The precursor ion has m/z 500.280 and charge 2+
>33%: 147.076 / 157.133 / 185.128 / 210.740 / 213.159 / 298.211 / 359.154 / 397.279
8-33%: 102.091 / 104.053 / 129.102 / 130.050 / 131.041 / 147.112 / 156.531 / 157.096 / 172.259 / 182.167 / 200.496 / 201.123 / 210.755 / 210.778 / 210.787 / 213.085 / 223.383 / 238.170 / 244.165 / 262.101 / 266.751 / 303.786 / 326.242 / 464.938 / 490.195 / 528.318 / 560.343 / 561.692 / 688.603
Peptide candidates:
1. AILVIMPDQ (almost certain, 99%)
PTMs: none | Calculated monoisotopic mass: 998.5471 Da | Share of listed intensity explained: 53% | Cleavages seen: 7 of 8 | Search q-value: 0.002 | Measured neutral mass: 998.545 Da | Stretches of unproven order: A1-I2
Peak annotations: 104.053 [M immonium], 130.050 [y1-NH3], 147.076 [y1], 157.133 [a2], 185.128 [b2], 213.085 [int(PD)], 213.159 [int(LV)], 262.101 [y2], 298.211 [b3], 326.242 [int(ILV)], 359.154 [y3], 397.279 [b4], 490.195 [y4]

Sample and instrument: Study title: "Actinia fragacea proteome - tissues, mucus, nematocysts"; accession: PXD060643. Sample from Actinia fragacea. Recorded for this sample: extract: SDT buffer protein extract, trypsin digest. Protein cleavage by trypsin. Instrument: Q Exactive HF, HCD.